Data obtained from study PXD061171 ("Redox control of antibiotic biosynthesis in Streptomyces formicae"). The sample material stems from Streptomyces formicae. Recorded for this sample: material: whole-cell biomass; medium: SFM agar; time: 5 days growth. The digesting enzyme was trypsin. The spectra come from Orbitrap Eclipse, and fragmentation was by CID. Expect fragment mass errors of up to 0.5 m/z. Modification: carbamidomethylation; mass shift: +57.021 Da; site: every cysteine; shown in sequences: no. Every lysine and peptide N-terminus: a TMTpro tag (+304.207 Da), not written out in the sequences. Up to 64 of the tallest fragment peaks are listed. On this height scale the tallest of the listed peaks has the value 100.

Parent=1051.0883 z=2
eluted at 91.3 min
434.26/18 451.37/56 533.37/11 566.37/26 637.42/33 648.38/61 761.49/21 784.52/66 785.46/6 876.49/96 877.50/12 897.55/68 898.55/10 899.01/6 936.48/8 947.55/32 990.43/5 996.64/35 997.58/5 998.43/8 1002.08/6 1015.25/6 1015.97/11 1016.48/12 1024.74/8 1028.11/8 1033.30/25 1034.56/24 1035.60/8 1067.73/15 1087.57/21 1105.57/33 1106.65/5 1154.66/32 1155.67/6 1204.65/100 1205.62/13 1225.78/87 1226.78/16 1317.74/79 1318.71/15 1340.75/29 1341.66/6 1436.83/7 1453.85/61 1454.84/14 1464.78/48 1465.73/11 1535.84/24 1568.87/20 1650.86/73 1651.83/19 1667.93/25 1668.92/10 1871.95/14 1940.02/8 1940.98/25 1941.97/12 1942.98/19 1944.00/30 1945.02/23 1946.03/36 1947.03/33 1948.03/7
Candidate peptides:
1. EVDLDASAVLFADK [0.99]
Modified residues: only the fixed ones
Elemental formula: C82[13C]14H155N17[15N]4O30
Explained intensity: 82%
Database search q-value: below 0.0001
Organism: Streptomyces formicae
Measured neutral mass: 2100.162 Da
Peak annotations: y_1 at 451.37 | y_2 at 566.37 | y_3 at 637.42 | y_4 at 784.52 | y_5 at 897.55 | y_6 at 996.64 | y_7 at 1067.73 | y_8 at 1154.66 | y_9 at 1225.78 | y_10 at 1340.75 | y_11 at 1453.85 | y_12 at 1568.87 | y_13 at 1667.93 | b_1 at 434.26 | b_2 at 533.37 | b_3 at 648.38 | b_4 at 761.49 | b_5 at 876.49 | b_6 at 947.55 | b_7 at 1034.56 | b_8 at 1105.57 | b_9 at 1204.65 | b_10 at 1317.74 | b_11 at 1464.78 | b_12 at 1535.84 | b_13 at 1650.86 | b_7-H2O at 1016.48 | b_8-H2O at 1087.57 | y_4 iso1 at 785.46 | b_5 iso1 at 877.50 | y_5 iso1 at 898.55 | y_6 iso1 at 997.58 | b_7 iso1 at 1035.60 | b_8 iso1 at 1106.65 | y_8 iso1 at 1155.67 | b_9 iso1 at 1205.62 | y_9 iso1 at 1226.78 | b_10 iso1 at 1318.71 | y_10 iso1 at 1341.66 | y_11 iso1 at 1454.84 | b_11 iso1 at 1465.73 | b_13 iso1 at 1651.83 | y_13 iso1 at 1668.92